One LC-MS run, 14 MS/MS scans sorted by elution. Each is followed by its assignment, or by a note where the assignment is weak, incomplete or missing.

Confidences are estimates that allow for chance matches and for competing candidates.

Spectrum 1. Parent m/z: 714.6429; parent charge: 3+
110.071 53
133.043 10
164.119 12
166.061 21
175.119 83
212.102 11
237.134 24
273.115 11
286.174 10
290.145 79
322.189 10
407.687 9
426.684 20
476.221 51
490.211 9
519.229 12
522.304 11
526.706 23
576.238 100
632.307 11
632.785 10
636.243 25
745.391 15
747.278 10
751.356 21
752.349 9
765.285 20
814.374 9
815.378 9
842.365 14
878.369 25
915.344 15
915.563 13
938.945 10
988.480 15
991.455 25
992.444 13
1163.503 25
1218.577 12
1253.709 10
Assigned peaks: 110.071: immonium H, 133.043: immonium C(cam), 175.119: y1, 237.134: b2, 273.115: y2-NH3, 286.174: int K[+28.0313]E, 290.145: y2, 490.211: b7^2, 522.304: b4, 576.238: b9^2, 632.785: b10^2, 636.243: y5, 747.278: y6-H2O, 765.285: y6, 814.374: a6, 815.378: a6+i, 842.365: b6, 878.369: y7, 991.455: y8, 1163.503: y10
Peptide call: VHK[+28.0313]EC[+57.0215]C[+57.0215]HGDLLEC[+57.0215]ADDR, good
Elemental formula: C85H136N28O31S3
Monoisotopic mass: 2140.9088 Da
Protein match: Albumin (ALB, P02769)
Stretches of unproven order: V1-H2, K3-E4, G8-D9, C13-D15

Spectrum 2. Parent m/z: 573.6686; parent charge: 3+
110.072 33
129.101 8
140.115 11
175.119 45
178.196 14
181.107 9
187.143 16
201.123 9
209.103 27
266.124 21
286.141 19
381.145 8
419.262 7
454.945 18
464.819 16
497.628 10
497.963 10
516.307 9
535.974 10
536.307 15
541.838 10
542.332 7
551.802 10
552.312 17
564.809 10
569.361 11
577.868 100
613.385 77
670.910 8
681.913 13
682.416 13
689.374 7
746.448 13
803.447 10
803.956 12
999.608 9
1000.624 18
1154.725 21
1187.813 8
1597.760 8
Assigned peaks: 110.072: immonium H, 175.119: y1, 181.107: int AH-CO, 201.123: a2, 209.103: int AH, 266.124: int GAH, 286.141: b3, 464.819: y7^2, 497.628: y13^3, 497.963: y13^3+i, 535.974: y14^3, 536.307: y14^3+i, 577.868: y9^2, 613.385: y10^2, 681.913: y11^2, 682.416: y11^2+i, 1154.725: y9
Peptide call: LDGAHAPELTK[+28.0313]K[+28.0313]VQR, good
Elemental formula: C76H131N23O22
Monoisotopic mass: 1717.9839 Da
Protein match: Glutaredoxin-3 (Glrx3, Q9CQM9)
Stretches of unproven order: P7-E8, L9-Q14

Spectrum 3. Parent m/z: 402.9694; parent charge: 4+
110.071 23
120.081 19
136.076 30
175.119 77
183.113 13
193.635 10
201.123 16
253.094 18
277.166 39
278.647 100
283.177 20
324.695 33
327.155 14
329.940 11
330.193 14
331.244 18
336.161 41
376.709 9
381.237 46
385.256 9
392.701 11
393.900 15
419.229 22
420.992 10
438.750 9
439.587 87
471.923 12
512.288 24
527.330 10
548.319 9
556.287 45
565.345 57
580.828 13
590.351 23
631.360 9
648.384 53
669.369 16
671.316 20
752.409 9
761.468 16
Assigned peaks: 110.071: immonium H, 120.081: immonium F, 136.076: immonium Y, 175.119: y1, 201.123: a2, 283.177: y4^2, 331.244: y2, 385.256: y3-NH3, 392.701: b6^2, 419.229: int K[+28.0313]FD, 548.319: y4-NH3, 556.287: int DHK[+28.0313]F, 565.345: y4, 648.384: y5-CH4SO, 669.369: b5, 761.468: y6-CH4SO
Peptide call: LDHK[+28.0313]FDLM[+15.9949]YAK[+28.0313]R, speculative

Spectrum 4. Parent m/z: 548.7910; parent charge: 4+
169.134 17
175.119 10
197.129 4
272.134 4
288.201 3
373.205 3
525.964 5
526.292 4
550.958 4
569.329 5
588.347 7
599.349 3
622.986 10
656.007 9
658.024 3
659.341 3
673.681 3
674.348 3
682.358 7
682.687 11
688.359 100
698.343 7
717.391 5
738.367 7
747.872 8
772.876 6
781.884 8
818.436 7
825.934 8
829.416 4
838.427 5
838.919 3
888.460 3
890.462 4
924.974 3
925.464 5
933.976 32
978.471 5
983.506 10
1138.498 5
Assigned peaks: 169.134: int PV-CO, 175.119: y1, 197.129: int PV, 272.134: y2-NH3, 550.958: y13^3, 569.329: int PVSEK[+28.0313], 588.347: y5, 622.986: y15^3, 656.007: y16^3, 688.359: y17^3, 698.343: y11^2, 717.391: y6, 747.872: y12^2, 818.436: y7, 825.934: y13^2, 890.462: y14^2, 924.974: y15-H2O^2, 925.464: y15-NH3^2, 933.976: y15^2, 978.471: y8, 983.506: y16^2, 1138.498: y9
Peptide call: [+28.0313]-TPVSEK[+28.0313]VTK[+28.0313]C[+57.0215]C[+57.0215]TESLVNR, good
Elemental formula: C92H162N26O31S2
Monoisotopic mass: 2191.1341 Da
Protein match: Albumin (ALB, P02769)
Stretches of unproven order: T8-K9, S14-N17

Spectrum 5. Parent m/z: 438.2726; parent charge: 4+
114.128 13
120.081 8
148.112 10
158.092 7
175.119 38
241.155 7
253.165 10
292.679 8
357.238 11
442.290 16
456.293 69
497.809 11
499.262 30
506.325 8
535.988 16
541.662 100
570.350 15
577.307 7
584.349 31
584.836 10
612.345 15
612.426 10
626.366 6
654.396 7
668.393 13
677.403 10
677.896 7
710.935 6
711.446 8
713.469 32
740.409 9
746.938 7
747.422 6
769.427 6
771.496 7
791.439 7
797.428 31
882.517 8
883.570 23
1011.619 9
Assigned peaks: 158.092: y1-NH3, 175.119: y1, 357.238: y6^2, 442.290: y8^2, 456.293: y4, 497.809: y9-NH3^2, 506.325: y9^2, 612.426: y5, 626.366: b5, 668.393: y12-H2O^2, 677.403: y12^2, 713.469: y6, 883.570: y8, 1011.619: y9
Peptide call: VLR[+28.0313]DNIQGITK[+28.0313]PAIR, good
Elemental formula: C78H140N24O21
Monoisotopic mass: 1749.0625 Da
Protein match: Histone H4 (H4c1, P62806)
Stretches of unproven order: V1-R3, D4-N5, G8-I9, P12-I14

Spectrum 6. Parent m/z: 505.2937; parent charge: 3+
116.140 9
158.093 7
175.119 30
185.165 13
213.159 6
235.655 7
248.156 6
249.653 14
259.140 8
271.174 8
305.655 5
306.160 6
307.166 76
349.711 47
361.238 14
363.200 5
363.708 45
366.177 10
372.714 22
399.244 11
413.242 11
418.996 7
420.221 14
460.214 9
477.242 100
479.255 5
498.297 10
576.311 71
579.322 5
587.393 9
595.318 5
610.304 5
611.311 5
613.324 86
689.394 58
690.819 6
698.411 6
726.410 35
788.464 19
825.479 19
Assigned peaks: 158.093: y1-NH3, 175.119: y1, 185.165: int IV-CO, 213.159: int IV, 248.156: b2, 249.653: b4^2, 259.140: y2-NH3, 307.166: b5^2, 361.238: b3, 363.200: y3, 363.708: b6^2, 366.177: int IHD, 413.242: b7^2, 420.221: y4, 460.214: y5-NH3, 477.242: y5, 498.297: b4, 576.311: y6, 595.318: b5-H2O, 613.324: b5, 689.394: y7, 698.411: a6, 726.410: b6, 788.464: y8, 825.479: b7
Peptide call: [+32.0564]-SQIHDIVLVGGSTR, good
Elemental formula: C65H108[2H]4N20O21
Monoisotopic mass: 1512.8562 Da
Protein match: Heat shock cognate 71 kDa protein (Hspa8, P63017)
Stretches of unproven order: S1-Q2, S12-T13

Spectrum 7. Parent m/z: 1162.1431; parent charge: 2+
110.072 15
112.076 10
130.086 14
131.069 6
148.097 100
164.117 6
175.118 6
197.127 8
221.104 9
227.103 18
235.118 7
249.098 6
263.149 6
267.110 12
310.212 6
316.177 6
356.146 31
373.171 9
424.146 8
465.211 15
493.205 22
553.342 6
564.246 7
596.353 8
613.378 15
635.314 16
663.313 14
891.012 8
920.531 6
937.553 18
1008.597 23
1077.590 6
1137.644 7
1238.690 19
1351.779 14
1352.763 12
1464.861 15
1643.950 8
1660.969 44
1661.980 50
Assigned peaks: 110.072: immonium H, 175.118: y1, 310.212: int PVL, 356.146: int PEE, 493.205: int PEEH, 596.353: y5-NH3, 613.378: y5, 635.314: a6, 663.313: b6, 891.012: y16-NH3^2, 920.531: y8-NH3, 937.553: y8, 1008.597: y9, 1137.644: y10, 1238.690: y11, 1351.779: y12, 1464.861: y13, 1643.950: y15-NH3, 1660.969: y15, 1661.980: y15+i
Peptide call: VAPEEHPVLLTEAPLNPK[+28.0313]ANR, speculative

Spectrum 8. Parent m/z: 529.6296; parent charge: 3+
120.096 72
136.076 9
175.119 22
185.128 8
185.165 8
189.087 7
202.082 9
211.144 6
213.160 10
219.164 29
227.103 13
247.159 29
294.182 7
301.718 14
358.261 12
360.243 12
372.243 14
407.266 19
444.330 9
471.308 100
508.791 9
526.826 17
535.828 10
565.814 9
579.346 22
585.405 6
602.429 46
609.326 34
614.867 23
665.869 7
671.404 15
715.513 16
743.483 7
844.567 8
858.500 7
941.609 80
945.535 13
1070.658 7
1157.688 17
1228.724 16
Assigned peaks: 175.119: y1, 372.243: y6^2, 508.791: y9^2, 565.814: y10^2, 609.326: y11^2, 665.869: y12^2, 743.483: y6, 858.500: y7, 945.535: y8
Peptide call: E[+14.0157]LISNASDALEK[+14.0157]LR, fair; alternatively E[+14.0157]LISNASDALE[+14.0157]KLR, speculative
The peaks do not settle the modification site.
Protein match: Heat shock protein 75 kDa, mitochondrial (Trap1, Q9CQN1)

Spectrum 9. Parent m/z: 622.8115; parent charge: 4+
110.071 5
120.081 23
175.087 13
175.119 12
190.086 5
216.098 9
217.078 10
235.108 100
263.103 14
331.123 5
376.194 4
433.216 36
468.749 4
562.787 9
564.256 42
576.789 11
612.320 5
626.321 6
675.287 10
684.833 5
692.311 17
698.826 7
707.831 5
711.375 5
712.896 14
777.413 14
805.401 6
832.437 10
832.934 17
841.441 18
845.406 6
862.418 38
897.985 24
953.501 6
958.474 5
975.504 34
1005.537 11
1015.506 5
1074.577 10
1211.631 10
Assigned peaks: 110.071: immonium H, 120.081: immonium F, 175.119: y1, 216.098: int SQ, 235.108: a2, 263.103: b2, 331.123: int DSQ, 376.194: y3, 433.216: y4, 564.256: y5, 675.287: y6-NH3, 692.311: y6, 698.826: b12-H2O^2, 707.831: b12^2, 712.896: y13^2, 777.413: y14^2, 805.401: y7, 832.437: y15-H2O^2, 832.934: y15-NH3^2, 841.441: y15^2, 845.406: y8-NH3, 862.418: y8, 897.985: y16^2, 953.501: y17-NH3^2, 958.474: y9-NH3, 975.504: y9, 1005.537: y18^2, 1074.577: y10, 1211.631: y11
Peptide call: DFTDSQLQEGK[+28.0313]HVIGLQMGSNR, good
Elemental formula: C105H170N32O36S
Monoisotopic mass: 2487.2176 Da
Protein match: Transgelin (Tagln, P37804)
Stretches of unproven order: D1-F2, T3-D4, S5-Q6, G10-K11, S20-N21

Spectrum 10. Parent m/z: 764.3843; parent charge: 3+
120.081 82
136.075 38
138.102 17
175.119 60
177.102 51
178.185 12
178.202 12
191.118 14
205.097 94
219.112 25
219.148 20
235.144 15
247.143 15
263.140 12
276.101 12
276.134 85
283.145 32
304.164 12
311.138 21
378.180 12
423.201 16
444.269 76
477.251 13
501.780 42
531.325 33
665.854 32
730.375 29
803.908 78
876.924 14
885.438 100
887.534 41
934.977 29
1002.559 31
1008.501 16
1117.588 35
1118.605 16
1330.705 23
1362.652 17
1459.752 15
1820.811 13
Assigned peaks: 120.081: immonium F, 136.075: immonium Y, 175.119: y1, 177.102: a2, 191.118: int FA-CO, 205.097: b2, 219.112: int FA, 219.148: int FV-CO, 235.144: int VY-CO, 247.143: int FV, 263.140: int VY, 276.134: b3, 283.145: int YF-CO, 304.164: y2, 311.138: int YF, 423.201: b4, 444.269: y7^2, 501.780: y8^2, 531.325: y4, 665.854: y11^2, 730.375: y12^2, 803.908: y13^2, 876.924: y14-NH3^2, 885.438: y14^2, 887.534: y7, 934.977: y15^2, 1002.559: y8, 1008.501: y16^2, 1117.588: y9, 1330.705: y11, 1459.752: y12
Peptide call: GFAFVYFENVDDAK[+28.0313]EAK[+28.0313]ER, good
Elemental formula: C106H155N25O32
Monoisotopic mass: 2290.1270 Da
Protein match: Transformer-2 protein homolog beta (Tra2b, P62996)
Stretches of unproven order: G1-F2, N9-V10, A13-E15, A16-K17

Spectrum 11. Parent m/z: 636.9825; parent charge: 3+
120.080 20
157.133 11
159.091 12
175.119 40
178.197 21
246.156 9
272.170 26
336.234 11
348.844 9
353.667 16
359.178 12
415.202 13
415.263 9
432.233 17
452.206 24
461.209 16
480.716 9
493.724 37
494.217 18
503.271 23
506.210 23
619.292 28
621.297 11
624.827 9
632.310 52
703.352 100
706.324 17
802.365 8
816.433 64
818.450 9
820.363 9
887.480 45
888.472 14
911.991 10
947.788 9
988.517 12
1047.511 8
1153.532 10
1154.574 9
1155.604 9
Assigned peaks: 159.091: immonium W, 175.119: y1, 246.156: y2, 359.178: b3, 415.202: y3-NH3, 432.233: y3, 503.271: y4, 506.210: b4, 619.292: b5, 632.310: y5, 703.352: y6, 706.324: b6, 802.365: b7-H2O, 816.433: y7, 820.363: b7, 887.480: y8, 988.517: y9
Peptide call: [+28.0313]-AVC[+57.0215]M[+15.9949]LSNTTAIAEAWAR, good
Elemental formula: C81H133N23O26S2
Monoisotopic mass: 1907.9234 Da
Stretches of unproven order: A1-C3

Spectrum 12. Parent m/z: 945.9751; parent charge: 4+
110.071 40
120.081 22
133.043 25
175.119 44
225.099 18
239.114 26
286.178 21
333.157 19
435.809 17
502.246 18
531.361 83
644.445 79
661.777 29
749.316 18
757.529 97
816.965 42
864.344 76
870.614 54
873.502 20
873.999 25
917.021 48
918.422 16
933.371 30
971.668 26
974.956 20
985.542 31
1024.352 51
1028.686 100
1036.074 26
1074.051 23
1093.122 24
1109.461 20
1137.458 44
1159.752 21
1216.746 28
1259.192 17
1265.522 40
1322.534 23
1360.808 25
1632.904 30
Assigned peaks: 110.071: immonium H, 120.081: immonium F, 133.043: immonium C(cam), 175.119: y1, 225.099: int HS, 239.114: int TH, 286.178: b2, 333.157: int QGF, 435.809: y7^2, 502.246: b4, 531.361: y4, 644.445: y5, 661.777: b11^2, 749.316: b6, 757.529: y6, 816.965: y17^2, 864.344: b7, 870.614: y7, 873.502: y18^2, 873.999: y18^2+i, 917.021: y19^2, 918.422: b26^3, 971.668: y8, 985.542: y20^2, 1028.686: y9, 1036.074: y21^2, 1109.461: a9, 1137.458: b9, 1216.746: y11, 1265.522: b10, 1322.534: b11, 1360.808: y13, 1632.904: y17
Peptide call: K[+28.0313]ESESC[+57.0215]DC[+57.0215]LQGFQLTHSLGGGTGSGMGTLLISK[+28.0313]IR, good
Elemental formula: C159H266N46O54S3
Monoisotopic mass: 3779.8645 Da
Stretches of unproven order: K1-E2, S3-E4, S5-C6, C8-L9, F12-L14, G19-T22, G23-S24, G25-M26, S32-I34

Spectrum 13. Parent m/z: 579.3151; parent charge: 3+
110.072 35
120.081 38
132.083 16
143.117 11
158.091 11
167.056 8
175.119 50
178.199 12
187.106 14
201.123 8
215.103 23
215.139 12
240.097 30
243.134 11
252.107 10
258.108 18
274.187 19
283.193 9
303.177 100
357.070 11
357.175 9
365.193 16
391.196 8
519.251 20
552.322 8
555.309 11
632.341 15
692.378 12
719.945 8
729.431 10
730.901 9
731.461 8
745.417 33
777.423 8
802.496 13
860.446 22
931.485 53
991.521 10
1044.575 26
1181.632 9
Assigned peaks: 110.072: immonium H, 158.091: y1-NH3, 175.119: y1, 187.106: a2, 215.103: b2, 215.139: int LT, 252.107: int NH, 303.177: y2, 365.193: int INH, 519.251: y4, 555.309: b5, 632.341: y5, 692.378: b6, 745.417: y6, 860.446: y7, 931.485: y8, 991.521: b9, 1044.575: y9, 1181.632: y10
Peptide call: AE[+14.0157]IINHLADLLTDQR, good
Elemental formula: C75H126N22O25
Monoisotopic mass: 1734.9264 Da
Protein match: Delta-1-pyrroline-5-carboxylate synthase (Aldh18a1, Q9Z110)
Stretches of unproven order: A1-E2, I3-N5, T12-D13

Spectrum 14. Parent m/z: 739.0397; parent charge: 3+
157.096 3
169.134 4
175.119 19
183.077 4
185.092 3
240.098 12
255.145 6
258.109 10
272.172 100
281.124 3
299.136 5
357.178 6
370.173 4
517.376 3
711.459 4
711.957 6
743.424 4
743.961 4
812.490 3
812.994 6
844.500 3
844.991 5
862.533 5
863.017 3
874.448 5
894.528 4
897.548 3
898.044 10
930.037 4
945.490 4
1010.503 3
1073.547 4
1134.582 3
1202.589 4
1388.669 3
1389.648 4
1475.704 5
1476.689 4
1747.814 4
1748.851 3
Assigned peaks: 157.096: int PS-CO, 169.134: a2, 175.119: y1, 185.092: int PS, 240.098: int EQ-H2O, 255.145: y2-NH3, 258.109: int EQ, 272.172: y2, 281.124: int PSN-H2O, 299.136: int PSN, 370.173: y3-NH3
Peptide call: VPSNASWEQAMK[+28.0313]MIINDPR, speculative

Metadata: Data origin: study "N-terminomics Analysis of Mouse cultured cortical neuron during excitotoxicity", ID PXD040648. This sample is of Mus musculus origin. Experimental condition: strain: C57BL/6; material: primary cortical neurons (embryonic, 7 days in vitro); medium: neurobasal medium with B27; extract: N-terminal peptide enrichment (TAILS); fraction: fraction 2. Proteins were subjected to digestion with trypsin. Acquisition: HCD on LTQ Orbitrap.